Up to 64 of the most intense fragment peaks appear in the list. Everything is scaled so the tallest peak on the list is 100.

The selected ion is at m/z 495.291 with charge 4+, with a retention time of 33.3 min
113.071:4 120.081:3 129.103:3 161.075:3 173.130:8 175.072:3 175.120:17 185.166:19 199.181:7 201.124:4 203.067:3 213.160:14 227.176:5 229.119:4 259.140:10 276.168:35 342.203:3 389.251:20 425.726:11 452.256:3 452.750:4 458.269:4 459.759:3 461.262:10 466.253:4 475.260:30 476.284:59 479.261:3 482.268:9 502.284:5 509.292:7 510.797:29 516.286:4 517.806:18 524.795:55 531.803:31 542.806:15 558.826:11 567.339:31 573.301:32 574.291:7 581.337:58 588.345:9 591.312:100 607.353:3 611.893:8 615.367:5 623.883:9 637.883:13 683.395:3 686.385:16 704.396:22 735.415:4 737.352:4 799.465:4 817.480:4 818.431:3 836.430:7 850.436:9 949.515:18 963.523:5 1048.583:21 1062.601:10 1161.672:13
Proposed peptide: LVEHKQDVVILLDSITR (prob. 0.99)
Modifications: none
Monoisotopic mass: 1977.1259 Da
Share of listed intensity explained: 69%
Bonds covered: 15 of 16
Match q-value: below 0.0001
Protein: Transcription termination factor Rho (rho, A0A1M6KCL8)
Position in protein: 238-254
Residues the ladder does not order: L1-V2
Matched peaks:
m/z 173.13: int(SI-CO)
m/z 175.07: int(DS-CO)
m/z 175.12: y1
m/z 185.17: a2
m/z 199.18: int(IL-CO)
m/z 201.12: int(SI)
m/z 203.07: int(DS)
m/z 213.16: b2
m/z 227.18: int(IL)
m/z 229.12: int(VE)
m/z 259.14: y2-NH3
m/z 276.17: y2
m/z 342.20: b3
m/z 389.25: y3
m/z 425.73: b7++
m/z 458.27: y4-H2O
m/z 466.25: b8-H2O++
m/z 475.26: b8++
m/z 476.28: y4
m/z 479.26: b4
m/z 516.29: b9-NH3++
m/z 524.80: b9++
m/z 573.30: y5-H2O
m/z 581.34: b10++
m/z 591.31: y5
m/z 607.35: b5
m/z 637.88: b11++
m/z 704.40: y6
m/z 735.42: b6
m/z 799.47: y7-H2O
m/z 817.48: y7
m/z 850.44: b7
m/z 949.52: b8
m/z 1048.58: b9
m/z 1161.67: b10

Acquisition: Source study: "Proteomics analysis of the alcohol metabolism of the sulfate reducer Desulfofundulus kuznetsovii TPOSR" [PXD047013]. Species sampled: Desulfofundulus sp. TPOSR. Conditions of this sample: strain: TPOSR (DSM 110707); genome: GCF_011393055.1; material: cells; treatment: lactate (20 mM) as electron donor; time: mid-exponential phase. The proteins underwent trypsin digestion. These are HCD spectra acquired on Orbitrap Exploris 480.